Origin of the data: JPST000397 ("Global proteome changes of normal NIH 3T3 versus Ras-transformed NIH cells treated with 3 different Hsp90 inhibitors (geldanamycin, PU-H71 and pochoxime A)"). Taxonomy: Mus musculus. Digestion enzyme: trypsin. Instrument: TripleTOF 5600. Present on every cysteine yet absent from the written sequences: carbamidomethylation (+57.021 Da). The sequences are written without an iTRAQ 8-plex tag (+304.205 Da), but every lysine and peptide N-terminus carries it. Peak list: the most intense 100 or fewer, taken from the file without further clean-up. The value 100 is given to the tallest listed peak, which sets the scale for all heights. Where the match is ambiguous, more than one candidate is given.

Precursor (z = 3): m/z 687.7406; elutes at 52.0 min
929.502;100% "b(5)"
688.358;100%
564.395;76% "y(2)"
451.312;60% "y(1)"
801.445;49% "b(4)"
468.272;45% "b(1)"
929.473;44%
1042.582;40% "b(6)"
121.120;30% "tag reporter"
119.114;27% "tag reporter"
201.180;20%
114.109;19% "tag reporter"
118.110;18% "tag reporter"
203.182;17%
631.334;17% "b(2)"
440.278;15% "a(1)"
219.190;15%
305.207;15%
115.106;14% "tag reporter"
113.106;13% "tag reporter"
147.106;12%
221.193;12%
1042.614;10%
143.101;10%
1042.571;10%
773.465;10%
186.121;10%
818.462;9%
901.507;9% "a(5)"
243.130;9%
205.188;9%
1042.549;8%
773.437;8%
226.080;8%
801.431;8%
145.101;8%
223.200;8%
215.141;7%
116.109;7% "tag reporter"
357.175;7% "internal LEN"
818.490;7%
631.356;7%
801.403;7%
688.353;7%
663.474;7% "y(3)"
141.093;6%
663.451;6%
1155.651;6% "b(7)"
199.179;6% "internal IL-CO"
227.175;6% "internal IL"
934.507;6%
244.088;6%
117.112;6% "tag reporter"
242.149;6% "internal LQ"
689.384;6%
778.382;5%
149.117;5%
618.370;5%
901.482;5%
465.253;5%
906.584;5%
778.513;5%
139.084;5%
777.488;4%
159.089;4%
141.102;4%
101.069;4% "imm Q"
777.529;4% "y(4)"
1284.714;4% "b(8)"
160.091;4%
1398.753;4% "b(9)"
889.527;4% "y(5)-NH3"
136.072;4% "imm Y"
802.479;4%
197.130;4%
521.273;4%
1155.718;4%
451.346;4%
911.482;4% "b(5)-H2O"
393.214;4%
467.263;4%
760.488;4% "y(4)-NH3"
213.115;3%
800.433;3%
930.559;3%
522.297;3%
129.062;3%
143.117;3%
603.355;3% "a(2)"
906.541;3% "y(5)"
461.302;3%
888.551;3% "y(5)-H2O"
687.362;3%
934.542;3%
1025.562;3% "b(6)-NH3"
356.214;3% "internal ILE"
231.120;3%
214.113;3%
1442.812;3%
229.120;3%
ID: YYGLQILENVIK
How sure: 0.99
Next best: none found
Mods: only the fixed ones
Theoretical neutral mass: 2060.2131 Da
Matched intensity: 53%
Bond coverage: 10 of 11
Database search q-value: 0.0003
Protein: Exportin-1 (Xpo1, Q6P5F9)
Protein positions: 77-88
Species: Mus musculus
Observed mass: 2060.200 Da